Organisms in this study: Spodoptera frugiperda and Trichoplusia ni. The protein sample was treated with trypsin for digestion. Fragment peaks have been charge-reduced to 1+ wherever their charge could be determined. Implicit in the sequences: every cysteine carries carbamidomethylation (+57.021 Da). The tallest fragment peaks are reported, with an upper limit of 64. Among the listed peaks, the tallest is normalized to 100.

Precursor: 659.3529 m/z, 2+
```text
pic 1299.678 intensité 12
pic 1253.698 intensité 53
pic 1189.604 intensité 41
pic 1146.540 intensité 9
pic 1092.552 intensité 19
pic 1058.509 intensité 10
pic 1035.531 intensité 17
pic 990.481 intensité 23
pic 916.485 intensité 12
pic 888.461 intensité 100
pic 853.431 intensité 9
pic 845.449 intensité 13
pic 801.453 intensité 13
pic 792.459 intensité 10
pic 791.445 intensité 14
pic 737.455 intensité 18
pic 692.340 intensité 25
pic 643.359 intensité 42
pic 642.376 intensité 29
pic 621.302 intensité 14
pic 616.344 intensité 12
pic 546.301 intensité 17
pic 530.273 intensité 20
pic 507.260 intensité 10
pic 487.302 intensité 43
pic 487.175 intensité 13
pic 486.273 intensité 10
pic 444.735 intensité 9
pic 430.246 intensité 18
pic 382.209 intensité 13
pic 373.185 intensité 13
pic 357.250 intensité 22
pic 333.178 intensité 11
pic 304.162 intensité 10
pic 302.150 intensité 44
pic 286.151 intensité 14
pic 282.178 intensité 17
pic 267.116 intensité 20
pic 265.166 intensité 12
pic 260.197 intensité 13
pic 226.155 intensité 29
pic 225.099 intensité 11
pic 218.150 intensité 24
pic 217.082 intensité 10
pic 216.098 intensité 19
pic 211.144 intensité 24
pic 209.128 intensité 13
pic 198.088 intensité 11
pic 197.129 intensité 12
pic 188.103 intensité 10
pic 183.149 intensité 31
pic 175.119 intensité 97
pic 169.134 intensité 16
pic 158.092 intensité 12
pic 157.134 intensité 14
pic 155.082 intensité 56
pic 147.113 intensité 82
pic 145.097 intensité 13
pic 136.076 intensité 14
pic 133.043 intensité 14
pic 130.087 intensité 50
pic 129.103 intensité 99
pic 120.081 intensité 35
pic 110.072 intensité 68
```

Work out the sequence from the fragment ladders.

The precursor has m/z 659.3529 and charge 2+, which gives a neutral mass of 1316.691 Da.

Take water plus a proton (19.018) as the start and read the y series from the C-terminus:
y1 147.113: +128.095 = K
y2 260.197: +113.084 = L/I
y4 507.260: +247.063 = a gap that fits C(+57.02) + S (order open)
y5 621.302: +114.042 = N
y6 692.340: +71.038 = A
y8 888.461: +196.121 = a gap that fits P + V (order open)
y9 1035.531: +147.070 = F
y10 1092.552: +57.021 = G
y11 1189.604: +97.052 = P
Spacing between the final y ion and MH+: 128.09 = K

b series, read from the N-terminus, starting from a proton (1.007):
b2 226.155: +225.148 = a gap that fits K + P (order open)
b4 430.246: +204.091 = a gap that fits F + G (order open)
b? 1058.509: +628.263 = a stretch that the mass alone does not identify
How far from the last b ion to MH+ minus water? 241.18 = a gap that fits K + L/I (order open)

Reading, N- to C-terminus: KPGF<gap 196.121>AN<gap 247.063>LK (unresolved stretches are given as masses). L stands for leucine or isoleucine, which have the same mass.

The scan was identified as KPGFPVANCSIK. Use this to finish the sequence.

PV weighs 196.121, for the gap of 196.121.
C[+57.0215]S weighs 247.063, for the gap of 247.063.
The peptide's calculated mass is 1316.691 Da.

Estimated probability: 99%
Marked peaks:
120.08 immonium F
129.10 y(1)-H2O
130.09 y(1)-NH3
133.04 immonium C(cam)
147.11 y(1)
209.13 b(2)-NH3
226.16 b(2)
260.20 y(2)
265.17 b(3)-H2O
302.15 internal-PGF
382.21 internal-PVAN
430.25 b(4)
444.74 y(8)²⁺
507.26 y(4)
621.30 y(5)
692.34 y(6)
888.46 y(8)
1035.53 y(9)
1058.51 b(10)
1092.55 y(10)
1189.60 y(11)